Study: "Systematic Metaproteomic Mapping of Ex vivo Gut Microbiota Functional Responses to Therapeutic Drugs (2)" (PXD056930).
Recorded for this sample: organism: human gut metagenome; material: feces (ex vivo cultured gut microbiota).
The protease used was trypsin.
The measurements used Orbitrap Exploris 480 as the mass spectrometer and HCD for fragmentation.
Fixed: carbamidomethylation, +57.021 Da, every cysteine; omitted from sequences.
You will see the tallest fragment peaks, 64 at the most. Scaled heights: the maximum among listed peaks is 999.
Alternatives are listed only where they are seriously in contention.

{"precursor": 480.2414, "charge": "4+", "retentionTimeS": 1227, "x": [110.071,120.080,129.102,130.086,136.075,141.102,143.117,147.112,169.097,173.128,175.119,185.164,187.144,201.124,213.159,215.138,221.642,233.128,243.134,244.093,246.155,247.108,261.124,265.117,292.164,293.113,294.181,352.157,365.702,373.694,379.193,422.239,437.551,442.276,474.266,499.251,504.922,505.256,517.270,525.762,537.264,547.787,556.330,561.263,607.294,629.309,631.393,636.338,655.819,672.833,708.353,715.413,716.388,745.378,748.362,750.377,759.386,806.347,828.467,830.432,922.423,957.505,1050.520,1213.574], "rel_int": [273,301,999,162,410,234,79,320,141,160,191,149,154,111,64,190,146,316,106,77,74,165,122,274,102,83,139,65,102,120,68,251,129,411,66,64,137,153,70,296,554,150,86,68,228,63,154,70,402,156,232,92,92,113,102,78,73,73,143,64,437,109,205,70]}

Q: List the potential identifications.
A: EYLPASYHEGSKNPVAR (confident, 99%)

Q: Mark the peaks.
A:
- 175.12: y1
- 246.16: y2
- 442.28: y4
- 221.64: y4^2
- 828.47: y8
- 957.51: y9
- 547.79: y10^2
- 672.83: y12^2
- 708.35: y13^2
- 504.92: y14^3
- 293.11: b2
- 748.36: y14-17^2
- 265.12: a2
- 110.07: immonium H
- 136.08: immonium Y
- 505.26: y14^3+i

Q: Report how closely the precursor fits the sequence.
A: -0.8 ppm, based on a calculated m/z of 480.2418.

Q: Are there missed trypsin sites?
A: Missed sites: 1, after K12.